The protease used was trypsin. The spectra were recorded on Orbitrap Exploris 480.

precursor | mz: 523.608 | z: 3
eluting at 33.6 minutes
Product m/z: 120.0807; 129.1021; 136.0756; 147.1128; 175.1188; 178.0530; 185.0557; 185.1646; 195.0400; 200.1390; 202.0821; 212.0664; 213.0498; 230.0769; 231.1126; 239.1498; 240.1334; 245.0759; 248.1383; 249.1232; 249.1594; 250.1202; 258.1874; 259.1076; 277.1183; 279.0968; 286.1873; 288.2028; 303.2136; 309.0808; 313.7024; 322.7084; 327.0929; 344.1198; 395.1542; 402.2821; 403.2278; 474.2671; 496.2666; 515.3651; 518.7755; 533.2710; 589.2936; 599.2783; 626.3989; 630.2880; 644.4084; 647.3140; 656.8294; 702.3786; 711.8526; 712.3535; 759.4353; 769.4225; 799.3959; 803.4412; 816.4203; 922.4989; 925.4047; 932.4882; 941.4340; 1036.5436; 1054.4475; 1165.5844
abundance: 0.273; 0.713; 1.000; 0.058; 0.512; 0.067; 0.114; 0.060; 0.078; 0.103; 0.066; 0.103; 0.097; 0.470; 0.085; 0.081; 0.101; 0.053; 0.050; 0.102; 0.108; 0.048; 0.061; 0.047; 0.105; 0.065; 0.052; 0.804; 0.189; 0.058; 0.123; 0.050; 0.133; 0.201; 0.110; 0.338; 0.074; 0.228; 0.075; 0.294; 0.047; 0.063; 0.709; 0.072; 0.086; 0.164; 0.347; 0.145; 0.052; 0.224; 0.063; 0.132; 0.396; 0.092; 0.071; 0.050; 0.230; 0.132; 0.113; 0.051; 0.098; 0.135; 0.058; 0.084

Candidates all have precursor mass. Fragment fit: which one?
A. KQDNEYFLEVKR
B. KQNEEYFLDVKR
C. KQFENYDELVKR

Final answer: C, KQFENYDELVKR.

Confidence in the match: firm, 99%
Annotation:
- b2-H2O++, 120.0807
- Y immonium, 136.0756
- y1, 175.1188
- b2-H2O, 239.1498
- b2-NH3, 240.1334
- internal DE, 245.0759
- internal FE-CO, 249.1232
- y4++, 258.1874
- internal FE-H2O, 259.1076
- internal FE, 277.1183
- internal YD, 279.0968
- y2-NH3, 286.1873
- y2, 303.2136
- y5-H2O++, 313.7024
- y5++, 322.7084
- y3, 402.2821
- y4, 515.3651
- y8++, 518.7755
- b4, 533.2710
- y5-H2O, 626.3989
- b5-NH3, 630.2880
- y5, 644.4084
- b5, 647.3140
- y10++, 656.8294
- y11-H2O++, 711.8526
- y6, 759.4353
- y7, 922.4989
- b7, 925.4047
- y8, 1036.5436
- b8, 1054.4475
- y9, 1165.5844
Likely also present: DNNIDADIR (2+), giving b2 230.0769, y2 288.2028, b3 344.1198, y3 403.2278, y4 474.2671, y5 589.2936, y6 702.3786, y7 816.4203